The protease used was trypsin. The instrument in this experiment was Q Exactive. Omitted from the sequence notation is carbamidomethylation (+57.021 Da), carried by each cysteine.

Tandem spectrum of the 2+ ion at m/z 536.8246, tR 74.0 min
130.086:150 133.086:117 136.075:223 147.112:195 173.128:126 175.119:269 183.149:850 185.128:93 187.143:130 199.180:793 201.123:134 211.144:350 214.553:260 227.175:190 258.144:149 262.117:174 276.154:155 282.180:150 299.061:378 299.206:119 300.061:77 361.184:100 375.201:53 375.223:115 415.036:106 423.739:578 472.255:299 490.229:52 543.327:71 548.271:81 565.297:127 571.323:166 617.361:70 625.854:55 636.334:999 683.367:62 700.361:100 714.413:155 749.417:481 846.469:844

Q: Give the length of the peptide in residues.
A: 9 residues.

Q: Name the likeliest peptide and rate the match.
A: ILPIAW[Trp->Kynurenin]VEK, probability 90%

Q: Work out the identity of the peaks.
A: y1-NH3 (130.086), y1 (147.112), int. LP-CO (183.149), int. IA (185.128), a2 (199.180), int. LP (211.144), b2 (227.175), y2-H2O (258.144), int. AW[Trp->Kynurenin] (262.117), y2 (276.154), int. PIA (282.180), int. AW[Trp->Kynurenin]V (361.184), int. IAW[Trp->Kynurenin] (375.201), y3 (375.223), y7^2 (423.739), int. PIAW[Trp->Kynurenin] (472.255), int. AW[Trp->Kynurenin]VE (490.229), y4-NH3 (548.271), y4 (565.297), int. PIAW[Trp->Kynurenin]V (571.323), y5 (636.334), int. PIAW[Trp->Kynurenin]VE (700.361), y6 (749.417), y7 (846.469)

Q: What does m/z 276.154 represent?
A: The identity of the m/z 276.154 peak is y2: the last 2 residues (EK), charge 1+.